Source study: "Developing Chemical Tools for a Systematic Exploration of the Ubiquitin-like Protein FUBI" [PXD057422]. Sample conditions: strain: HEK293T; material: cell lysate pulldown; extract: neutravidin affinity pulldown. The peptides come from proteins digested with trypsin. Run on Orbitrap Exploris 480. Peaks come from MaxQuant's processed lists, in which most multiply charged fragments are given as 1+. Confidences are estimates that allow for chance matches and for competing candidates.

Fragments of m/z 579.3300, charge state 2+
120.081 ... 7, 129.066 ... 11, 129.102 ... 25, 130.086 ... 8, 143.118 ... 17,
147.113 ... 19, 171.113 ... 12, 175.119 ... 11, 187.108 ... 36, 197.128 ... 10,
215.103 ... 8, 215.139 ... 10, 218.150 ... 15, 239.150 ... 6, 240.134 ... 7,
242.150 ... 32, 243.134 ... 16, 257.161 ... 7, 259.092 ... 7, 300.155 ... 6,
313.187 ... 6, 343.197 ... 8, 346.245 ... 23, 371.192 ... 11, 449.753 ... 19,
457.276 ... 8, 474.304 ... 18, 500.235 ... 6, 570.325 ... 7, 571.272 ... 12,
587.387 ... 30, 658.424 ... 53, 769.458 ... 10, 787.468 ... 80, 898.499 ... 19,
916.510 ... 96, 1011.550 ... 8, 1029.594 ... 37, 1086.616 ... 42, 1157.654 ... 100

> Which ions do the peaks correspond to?
y1 +K 147.113
y2 +A 218.150
y3 +K 346.245
y4 +Q 474.304
y5 +L 587.387
y6 +A 658.424
y7 +E 787.468
y8 +E 916.510
y9 +L 1029.594
y10 +G 1086.616
b2 +AG 129.066
b3 +L 242.150
b4 +E 371.192
b5 +E 500.235
b6 +A 571.272
b10 1011.550
y1-H2O 129.102
y1-NH3 130.086
y4-NH3 457.276
y7-H2O 769.458
y8-H2O 898.499
y8-H2O++ 449.753
a4 343.197
precursor-H2O++ 570.325
precursor 1157.654
int GL-CO 143.118
int GL 171.113
int LE-CO 215.139
int LE 243.134
int QK 257.161
int EE 259.092
int GLE 300.155
int ALQ 313.187

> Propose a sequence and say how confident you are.
AGLEEALQKAK - almost certain

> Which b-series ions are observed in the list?
b2, b3, b4, b5, b6 and b10.

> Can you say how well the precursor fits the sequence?
Since the calculated m/z is 579.3299, the error works out to +0.2 ppm.

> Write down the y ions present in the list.
y1, y2, y3, y4, y5, y6, y7, y8, y9 and y10.